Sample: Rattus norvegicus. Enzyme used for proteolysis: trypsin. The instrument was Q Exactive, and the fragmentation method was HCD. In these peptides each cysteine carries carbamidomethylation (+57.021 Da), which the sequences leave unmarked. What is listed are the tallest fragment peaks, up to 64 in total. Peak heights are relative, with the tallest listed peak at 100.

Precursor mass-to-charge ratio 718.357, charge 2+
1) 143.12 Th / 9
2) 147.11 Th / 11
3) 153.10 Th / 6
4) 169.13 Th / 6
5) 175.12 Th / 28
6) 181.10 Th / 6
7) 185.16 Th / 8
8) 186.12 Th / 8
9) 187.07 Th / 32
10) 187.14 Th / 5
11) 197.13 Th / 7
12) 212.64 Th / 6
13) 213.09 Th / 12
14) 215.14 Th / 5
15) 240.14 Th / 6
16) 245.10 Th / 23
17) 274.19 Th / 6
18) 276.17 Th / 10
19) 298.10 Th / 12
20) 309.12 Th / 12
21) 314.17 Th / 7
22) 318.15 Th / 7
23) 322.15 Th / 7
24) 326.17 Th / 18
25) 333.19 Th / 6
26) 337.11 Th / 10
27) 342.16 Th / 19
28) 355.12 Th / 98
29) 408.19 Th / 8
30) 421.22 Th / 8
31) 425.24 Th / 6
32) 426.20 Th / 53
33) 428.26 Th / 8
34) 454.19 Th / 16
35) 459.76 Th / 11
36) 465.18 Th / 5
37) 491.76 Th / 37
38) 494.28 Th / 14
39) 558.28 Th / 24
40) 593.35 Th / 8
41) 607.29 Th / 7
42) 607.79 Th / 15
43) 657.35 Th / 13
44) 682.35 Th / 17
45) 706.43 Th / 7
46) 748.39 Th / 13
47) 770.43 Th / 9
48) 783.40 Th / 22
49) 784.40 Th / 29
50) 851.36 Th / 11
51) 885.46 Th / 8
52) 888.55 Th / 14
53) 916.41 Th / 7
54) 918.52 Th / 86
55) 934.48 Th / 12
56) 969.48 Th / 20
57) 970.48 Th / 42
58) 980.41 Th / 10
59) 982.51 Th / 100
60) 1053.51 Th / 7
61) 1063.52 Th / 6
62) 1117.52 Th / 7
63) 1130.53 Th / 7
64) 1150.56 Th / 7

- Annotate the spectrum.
  175.12	y1
322.15	y2
421.22	y3
558.28	y4
657.35	y5
770.43	y6
885.46	y7
982.51	y8
491.76	y8++
298.10	b3
355.12	b4
454.19	b5
494.28	y4-CH4SO
593.35	y5-CH4SO
706.43	y6-CH4SO
918.52	y8-CH4SO
459.76	y8-CH4SO++
337.11	b4-H2O
426.20	a5
326.17	internal PDL
425.24	internal VPDL

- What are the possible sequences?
  [-17.0265]-QGEGVPDLVHVM[+15.9949]R
Probability: 99%
Another precursor seems to contribute: YGPM[+15.9949]WTTTFGTR [z=2] - y2 276.17, b3 318.15, b4 465.18, y6 682.35, y7 783.40, y8 969.48